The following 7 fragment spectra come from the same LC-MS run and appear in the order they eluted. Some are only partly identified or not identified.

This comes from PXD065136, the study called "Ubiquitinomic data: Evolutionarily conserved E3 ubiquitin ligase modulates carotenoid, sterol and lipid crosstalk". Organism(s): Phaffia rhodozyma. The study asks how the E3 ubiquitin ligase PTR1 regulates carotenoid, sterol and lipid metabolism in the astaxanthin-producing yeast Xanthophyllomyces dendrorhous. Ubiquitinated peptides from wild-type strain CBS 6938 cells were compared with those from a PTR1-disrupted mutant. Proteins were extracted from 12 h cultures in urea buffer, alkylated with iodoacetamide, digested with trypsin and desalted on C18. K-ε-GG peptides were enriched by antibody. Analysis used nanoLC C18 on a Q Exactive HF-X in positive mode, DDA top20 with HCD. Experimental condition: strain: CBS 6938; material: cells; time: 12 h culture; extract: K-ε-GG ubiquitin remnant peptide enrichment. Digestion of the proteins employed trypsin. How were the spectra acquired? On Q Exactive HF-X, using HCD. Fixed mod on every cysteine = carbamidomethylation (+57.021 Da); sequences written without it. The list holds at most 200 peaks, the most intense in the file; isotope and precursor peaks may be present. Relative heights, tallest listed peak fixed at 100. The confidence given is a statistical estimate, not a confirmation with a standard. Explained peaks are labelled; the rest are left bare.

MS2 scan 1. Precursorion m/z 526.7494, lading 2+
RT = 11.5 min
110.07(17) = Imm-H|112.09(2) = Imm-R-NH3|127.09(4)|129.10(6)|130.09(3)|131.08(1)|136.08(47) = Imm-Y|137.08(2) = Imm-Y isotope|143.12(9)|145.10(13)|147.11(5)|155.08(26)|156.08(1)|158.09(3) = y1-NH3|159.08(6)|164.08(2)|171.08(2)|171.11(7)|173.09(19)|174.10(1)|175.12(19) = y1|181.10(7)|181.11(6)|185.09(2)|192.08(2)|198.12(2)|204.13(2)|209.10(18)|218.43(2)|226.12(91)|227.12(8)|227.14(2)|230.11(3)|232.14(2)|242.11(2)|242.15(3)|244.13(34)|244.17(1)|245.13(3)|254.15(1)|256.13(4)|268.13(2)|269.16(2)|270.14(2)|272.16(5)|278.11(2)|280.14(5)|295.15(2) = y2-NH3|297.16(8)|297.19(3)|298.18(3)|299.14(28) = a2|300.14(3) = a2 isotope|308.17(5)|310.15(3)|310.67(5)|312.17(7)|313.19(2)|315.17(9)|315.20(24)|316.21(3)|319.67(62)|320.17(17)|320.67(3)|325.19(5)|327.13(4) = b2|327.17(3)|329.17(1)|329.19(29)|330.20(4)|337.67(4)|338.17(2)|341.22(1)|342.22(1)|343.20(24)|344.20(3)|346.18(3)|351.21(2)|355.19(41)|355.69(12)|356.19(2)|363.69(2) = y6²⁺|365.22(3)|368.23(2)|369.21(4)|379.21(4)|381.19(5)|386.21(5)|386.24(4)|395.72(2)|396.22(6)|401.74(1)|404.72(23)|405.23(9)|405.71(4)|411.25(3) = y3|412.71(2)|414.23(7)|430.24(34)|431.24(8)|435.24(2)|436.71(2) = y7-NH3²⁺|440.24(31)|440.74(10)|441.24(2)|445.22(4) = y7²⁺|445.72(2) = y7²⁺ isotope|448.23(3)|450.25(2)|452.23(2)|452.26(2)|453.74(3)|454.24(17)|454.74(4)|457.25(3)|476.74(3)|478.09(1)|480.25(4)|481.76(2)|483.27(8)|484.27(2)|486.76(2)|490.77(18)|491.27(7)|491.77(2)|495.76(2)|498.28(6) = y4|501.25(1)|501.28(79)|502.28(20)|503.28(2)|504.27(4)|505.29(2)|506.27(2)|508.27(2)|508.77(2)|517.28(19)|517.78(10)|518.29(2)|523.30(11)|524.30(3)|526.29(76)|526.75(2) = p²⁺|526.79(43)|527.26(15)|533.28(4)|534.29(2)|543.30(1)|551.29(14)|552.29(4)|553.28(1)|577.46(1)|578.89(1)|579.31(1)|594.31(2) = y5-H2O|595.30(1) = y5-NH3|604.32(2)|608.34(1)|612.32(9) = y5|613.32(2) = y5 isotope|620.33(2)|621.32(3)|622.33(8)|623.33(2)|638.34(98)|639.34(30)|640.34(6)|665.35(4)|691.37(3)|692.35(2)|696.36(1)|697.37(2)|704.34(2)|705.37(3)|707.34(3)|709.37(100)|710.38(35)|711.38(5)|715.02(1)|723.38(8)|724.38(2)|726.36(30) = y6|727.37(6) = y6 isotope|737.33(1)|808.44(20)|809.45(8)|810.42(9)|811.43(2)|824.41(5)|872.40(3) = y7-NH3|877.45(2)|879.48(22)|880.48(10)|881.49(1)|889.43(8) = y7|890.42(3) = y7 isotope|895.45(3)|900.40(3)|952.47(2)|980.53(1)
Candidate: YYNNSVHR
Posterior probability: 90%
Mods: none; Bond coverage: 6 of 7; Protein: Saccharopine dehydrogenase (A0A0F7SZ29); Position in protein: 264-271; Organism: Phaffia rhodozyma; Order taken from the database: V6-H7

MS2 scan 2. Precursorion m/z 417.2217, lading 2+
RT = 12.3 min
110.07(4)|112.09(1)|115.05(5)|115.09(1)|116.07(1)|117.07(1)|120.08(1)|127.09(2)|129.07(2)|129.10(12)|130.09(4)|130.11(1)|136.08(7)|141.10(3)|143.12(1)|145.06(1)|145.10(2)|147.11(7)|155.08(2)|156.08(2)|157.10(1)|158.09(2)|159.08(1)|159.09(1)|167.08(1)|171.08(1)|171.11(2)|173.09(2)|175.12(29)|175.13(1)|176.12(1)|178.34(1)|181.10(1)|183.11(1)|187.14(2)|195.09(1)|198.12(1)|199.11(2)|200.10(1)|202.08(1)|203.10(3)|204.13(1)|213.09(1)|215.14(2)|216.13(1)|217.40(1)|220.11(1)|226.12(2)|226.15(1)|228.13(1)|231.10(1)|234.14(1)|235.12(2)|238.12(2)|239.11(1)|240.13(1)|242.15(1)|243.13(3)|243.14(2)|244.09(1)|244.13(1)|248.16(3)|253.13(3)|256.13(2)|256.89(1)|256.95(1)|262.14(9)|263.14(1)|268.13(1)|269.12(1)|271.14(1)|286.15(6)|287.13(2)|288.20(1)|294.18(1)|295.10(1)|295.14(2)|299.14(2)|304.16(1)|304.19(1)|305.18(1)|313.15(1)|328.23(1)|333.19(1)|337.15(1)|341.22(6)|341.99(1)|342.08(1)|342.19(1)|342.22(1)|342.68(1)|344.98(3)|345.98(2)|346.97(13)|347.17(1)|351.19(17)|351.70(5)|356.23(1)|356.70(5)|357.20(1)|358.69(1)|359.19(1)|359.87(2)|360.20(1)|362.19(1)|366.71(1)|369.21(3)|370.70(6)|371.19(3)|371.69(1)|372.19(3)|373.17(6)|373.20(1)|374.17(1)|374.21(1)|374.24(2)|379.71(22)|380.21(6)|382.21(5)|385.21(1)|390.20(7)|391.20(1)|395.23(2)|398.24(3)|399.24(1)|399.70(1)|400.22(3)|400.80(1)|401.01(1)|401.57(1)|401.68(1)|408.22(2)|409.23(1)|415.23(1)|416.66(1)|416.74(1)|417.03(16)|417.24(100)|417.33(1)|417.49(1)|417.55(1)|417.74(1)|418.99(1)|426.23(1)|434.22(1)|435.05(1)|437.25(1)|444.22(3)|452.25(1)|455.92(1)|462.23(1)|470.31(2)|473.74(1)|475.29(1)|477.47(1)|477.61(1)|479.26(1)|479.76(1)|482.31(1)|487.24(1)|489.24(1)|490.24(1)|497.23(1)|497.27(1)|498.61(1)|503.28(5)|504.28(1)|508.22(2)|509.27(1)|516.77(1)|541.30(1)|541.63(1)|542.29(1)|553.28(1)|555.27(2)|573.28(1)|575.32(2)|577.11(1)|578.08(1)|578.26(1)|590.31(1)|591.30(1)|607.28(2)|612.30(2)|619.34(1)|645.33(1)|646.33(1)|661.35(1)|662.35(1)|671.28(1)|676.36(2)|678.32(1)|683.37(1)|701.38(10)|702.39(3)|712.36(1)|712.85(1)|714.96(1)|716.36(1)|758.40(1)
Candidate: unassigned

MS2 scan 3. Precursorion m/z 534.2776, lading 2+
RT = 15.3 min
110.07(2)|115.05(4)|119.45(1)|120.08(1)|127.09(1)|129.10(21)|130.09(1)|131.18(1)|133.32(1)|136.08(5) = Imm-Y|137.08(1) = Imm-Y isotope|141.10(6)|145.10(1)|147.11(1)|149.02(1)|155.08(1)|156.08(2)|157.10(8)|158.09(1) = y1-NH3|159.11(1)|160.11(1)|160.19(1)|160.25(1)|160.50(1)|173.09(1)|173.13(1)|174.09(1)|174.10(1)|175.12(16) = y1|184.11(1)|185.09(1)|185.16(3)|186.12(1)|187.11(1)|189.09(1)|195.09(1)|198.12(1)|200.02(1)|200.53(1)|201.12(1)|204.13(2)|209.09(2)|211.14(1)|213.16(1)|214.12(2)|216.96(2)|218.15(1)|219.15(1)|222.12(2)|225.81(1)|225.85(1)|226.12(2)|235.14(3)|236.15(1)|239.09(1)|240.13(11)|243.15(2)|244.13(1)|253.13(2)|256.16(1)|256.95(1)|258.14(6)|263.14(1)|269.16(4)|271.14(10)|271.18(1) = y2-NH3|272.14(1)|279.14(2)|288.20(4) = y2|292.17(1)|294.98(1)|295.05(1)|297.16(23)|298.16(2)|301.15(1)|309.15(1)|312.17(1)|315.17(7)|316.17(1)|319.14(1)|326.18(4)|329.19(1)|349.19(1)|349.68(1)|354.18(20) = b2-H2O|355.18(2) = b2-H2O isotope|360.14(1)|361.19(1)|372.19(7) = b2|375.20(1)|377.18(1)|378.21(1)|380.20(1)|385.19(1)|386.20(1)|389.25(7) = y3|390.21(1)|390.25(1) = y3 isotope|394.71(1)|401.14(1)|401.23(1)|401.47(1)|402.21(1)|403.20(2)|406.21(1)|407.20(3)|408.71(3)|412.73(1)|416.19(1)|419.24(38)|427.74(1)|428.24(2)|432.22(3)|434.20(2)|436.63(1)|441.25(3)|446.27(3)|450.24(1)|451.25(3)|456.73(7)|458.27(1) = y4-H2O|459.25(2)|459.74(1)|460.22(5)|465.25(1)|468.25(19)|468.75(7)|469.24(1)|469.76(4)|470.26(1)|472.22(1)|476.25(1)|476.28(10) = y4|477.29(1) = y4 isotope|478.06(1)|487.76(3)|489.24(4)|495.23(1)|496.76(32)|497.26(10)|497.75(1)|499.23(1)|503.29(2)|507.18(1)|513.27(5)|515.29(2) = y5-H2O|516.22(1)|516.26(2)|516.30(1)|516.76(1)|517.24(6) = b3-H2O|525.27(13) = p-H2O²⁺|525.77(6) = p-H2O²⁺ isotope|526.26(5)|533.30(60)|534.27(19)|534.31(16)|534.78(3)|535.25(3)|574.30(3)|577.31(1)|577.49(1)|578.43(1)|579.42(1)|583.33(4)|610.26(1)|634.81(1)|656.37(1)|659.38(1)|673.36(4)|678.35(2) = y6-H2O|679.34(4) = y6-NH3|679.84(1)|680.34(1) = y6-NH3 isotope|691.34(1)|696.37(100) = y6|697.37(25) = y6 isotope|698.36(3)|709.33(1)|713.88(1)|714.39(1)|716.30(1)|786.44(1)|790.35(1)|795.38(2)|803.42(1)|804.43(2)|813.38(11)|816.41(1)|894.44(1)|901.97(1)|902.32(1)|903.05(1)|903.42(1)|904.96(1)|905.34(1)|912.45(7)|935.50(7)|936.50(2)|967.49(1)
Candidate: EK(+114.04)YGSTLR
Posterior probability: 85%
Mods: a diglycine remnant of ubiquitin on K2; Bond coverage: 5 of 7; Order taken from the database: E1-K2, Y3-G4

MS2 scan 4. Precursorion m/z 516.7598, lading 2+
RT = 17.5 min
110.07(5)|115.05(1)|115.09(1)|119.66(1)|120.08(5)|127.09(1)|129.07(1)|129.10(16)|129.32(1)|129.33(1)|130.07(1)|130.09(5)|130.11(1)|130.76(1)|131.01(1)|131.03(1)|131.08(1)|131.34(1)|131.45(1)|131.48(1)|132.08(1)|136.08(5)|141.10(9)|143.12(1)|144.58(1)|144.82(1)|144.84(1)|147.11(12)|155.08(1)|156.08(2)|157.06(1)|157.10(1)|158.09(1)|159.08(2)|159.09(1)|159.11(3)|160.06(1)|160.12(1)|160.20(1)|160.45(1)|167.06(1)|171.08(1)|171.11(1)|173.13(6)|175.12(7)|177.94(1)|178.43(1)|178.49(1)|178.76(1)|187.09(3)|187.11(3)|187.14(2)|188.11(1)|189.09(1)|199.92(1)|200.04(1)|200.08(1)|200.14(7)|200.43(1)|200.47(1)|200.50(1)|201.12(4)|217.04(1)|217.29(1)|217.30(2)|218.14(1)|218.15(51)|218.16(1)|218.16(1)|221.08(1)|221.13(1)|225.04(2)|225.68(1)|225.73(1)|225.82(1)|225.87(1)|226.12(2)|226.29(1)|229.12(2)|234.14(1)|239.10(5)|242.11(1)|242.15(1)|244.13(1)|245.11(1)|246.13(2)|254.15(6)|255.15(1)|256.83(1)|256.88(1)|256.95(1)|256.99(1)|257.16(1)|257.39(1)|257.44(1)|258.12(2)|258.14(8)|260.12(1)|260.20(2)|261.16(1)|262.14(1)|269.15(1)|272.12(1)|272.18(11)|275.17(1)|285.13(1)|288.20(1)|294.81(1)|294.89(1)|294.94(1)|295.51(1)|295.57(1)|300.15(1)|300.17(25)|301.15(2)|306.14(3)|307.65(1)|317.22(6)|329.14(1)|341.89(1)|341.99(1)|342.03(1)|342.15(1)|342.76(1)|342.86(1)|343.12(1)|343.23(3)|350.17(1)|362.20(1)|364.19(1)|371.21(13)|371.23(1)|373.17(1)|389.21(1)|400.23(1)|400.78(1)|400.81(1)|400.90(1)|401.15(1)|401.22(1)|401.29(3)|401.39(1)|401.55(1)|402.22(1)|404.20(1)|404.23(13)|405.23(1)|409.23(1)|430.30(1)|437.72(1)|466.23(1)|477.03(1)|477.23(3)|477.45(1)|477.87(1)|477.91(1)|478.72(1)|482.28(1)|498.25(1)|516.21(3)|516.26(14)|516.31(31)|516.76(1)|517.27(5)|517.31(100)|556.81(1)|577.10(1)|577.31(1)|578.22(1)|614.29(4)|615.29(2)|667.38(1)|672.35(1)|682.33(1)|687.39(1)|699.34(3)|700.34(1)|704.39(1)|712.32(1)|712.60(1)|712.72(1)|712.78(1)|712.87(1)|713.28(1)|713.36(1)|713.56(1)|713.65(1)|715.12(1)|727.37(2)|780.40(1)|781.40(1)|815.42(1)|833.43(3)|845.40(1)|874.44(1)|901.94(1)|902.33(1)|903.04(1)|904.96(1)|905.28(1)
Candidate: no peptide assigned

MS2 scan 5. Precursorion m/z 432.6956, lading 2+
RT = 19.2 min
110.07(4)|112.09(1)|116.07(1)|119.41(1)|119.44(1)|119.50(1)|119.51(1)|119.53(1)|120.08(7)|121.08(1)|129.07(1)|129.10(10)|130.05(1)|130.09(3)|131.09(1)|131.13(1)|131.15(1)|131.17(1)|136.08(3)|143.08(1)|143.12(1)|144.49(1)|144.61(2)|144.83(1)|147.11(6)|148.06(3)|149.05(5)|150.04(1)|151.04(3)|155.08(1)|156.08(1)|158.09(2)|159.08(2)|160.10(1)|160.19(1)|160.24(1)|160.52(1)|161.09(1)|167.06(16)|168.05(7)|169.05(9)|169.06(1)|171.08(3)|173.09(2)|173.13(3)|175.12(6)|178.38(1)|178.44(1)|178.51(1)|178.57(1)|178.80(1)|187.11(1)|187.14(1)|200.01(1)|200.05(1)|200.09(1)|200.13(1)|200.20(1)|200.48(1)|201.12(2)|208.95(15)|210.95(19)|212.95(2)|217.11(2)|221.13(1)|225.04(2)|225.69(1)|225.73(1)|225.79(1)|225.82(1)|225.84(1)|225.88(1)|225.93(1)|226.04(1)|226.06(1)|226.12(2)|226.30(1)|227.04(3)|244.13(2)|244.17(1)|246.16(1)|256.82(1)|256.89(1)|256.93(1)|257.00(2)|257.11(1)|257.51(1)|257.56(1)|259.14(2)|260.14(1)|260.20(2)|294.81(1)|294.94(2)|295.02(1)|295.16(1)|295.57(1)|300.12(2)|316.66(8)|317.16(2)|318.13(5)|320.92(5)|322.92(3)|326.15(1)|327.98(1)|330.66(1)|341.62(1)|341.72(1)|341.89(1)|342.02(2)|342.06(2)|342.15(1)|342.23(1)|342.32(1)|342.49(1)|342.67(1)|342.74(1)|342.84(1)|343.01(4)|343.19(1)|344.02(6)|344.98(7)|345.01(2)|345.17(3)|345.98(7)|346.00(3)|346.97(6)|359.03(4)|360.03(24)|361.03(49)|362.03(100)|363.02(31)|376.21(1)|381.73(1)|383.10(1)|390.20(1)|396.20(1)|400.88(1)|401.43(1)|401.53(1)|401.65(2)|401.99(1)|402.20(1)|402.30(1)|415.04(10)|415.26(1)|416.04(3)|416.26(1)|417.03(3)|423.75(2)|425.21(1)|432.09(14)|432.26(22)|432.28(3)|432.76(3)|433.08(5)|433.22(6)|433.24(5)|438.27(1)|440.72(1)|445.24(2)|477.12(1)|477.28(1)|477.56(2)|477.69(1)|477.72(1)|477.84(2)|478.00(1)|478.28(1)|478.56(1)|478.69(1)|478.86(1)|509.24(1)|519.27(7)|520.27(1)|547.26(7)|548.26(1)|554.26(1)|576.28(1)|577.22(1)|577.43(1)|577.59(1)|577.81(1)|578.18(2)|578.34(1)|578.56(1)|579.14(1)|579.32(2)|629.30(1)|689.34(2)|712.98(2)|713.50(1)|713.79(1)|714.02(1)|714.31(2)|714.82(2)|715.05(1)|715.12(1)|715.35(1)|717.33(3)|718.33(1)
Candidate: unknown

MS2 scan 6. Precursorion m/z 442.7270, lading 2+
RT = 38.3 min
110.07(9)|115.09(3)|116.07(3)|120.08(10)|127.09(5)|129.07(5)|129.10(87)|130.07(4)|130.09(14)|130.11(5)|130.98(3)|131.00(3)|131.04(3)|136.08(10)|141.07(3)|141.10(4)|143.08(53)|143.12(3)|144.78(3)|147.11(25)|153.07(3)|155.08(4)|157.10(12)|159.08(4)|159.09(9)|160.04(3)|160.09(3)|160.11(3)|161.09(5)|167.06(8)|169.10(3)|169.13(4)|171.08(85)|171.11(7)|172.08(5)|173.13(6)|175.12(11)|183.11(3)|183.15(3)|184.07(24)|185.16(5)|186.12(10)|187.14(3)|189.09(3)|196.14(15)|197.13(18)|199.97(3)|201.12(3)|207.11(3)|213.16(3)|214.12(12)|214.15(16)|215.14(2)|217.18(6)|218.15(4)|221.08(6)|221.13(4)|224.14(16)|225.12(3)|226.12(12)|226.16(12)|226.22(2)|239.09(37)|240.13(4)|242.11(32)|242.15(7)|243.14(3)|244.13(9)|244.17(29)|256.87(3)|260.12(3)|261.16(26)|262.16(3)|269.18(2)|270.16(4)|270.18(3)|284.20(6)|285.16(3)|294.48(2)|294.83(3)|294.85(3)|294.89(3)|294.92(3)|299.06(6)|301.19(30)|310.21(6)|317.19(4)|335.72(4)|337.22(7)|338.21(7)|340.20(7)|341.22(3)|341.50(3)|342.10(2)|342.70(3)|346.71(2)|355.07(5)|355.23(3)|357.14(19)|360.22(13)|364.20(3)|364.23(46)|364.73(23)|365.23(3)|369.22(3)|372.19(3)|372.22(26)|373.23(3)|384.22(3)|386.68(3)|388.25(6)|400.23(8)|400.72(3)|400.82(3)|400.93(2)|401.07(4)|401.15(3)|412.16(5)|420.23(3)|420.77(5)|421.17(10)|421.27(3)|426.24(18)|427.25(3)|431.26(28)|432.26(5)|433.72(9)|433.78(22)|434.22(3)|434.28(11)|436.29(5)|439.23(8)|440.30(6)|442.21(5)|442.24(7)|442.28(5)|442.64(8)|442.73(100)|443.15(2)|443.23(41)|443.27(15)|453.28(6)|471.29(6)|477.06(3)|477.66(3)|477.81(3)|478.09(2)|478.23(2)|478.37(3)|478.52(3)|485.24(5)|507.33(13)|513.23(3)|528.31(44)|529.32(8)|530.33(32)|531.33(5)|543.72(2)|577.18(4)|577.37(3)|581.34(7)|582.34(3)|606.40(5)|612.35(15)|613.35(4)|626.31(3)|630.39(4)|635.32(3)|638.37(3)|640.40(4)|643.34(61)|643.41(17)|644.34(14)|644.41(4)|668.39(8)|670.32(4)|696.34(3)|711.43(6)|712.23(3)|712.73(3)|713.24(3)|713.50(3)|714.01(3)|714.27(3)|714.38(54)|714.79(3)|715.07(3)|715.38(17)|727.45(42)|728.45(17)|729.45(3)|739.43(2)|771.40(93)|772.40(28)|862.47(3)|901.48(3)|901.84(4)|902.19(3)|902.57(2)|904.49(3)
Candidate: none found

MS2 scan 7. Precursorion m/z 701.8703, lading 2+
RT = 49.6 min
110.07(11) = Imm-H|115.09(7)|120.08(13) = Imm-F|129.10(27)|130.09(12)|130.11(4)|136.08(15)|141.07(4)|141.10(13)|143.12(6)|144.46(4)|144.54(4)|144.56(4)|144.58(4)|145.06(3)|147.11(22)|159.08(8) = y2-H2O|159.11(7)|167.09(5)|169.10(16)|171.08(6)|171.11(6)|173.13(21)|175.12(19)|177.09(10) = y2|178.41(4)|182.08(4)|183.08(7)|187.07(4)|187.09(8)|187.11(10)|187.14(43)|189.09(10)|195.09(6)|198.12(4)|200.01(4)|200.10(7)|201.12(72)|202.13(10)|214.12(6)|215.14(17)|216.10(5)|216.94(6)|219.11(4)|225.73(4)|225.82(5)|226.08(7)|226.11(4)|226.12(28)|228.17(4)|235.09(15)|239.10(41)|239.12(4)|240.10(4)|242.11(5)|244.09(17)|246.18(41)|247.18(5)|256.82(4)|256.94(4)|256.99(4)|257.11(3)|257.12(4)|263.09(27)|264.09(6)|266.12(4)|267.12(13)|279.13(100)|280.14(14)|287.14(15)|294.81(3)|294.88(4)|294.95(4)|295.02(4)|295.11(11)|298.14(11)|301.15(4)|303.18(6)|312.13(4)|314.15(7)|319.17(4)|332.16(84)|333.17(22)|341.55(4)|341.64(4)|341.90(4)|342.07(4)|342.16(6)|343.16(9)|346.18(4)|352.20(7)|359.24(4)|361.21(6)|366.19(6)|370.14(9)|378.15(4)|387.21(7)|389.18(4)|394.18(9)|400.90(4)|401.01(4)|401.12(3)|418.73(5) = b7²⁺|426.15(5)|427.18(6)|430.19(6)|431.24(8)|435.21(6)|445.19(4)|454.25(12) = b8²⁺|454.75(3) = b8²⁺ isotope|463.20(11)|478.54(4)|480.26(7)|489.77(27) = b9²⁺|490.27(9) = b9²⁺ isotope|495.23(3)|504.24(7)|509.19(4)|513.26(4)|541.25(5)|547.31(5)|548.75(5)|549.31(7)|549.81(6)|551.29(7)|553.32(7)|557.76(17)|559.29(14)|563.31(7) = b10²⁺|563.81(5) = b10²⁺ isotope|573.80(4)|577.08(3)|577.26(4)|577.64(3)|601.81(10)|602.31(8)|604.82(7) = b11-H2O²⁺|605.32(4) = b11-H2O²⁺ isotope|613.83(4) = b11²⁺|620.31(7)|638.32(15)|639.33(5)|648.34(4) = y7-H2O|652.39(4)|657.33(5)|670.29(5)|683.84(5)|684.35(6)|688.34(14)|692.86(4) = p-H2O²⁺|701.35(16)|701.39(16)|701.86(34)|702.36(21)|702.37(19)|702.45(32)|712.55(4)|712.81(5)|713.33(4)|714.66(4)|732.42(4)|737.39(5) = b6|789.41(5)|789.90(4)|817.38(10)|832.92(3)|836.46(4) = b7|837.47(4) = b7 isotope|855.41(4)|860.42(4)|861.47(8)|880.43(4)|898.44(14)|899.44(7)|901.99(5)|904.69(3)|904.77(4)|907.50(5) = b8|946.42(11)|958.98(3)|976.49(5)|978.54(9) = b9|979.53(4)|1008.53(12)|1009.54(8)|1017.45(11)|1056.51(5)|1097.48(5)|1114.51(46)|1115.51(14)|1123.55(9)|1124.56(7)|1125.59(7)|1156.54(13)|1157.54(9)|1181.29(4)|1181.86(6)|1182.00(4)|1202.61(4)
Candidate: KTIQEHVAAFTSA
Posterior probability: 55%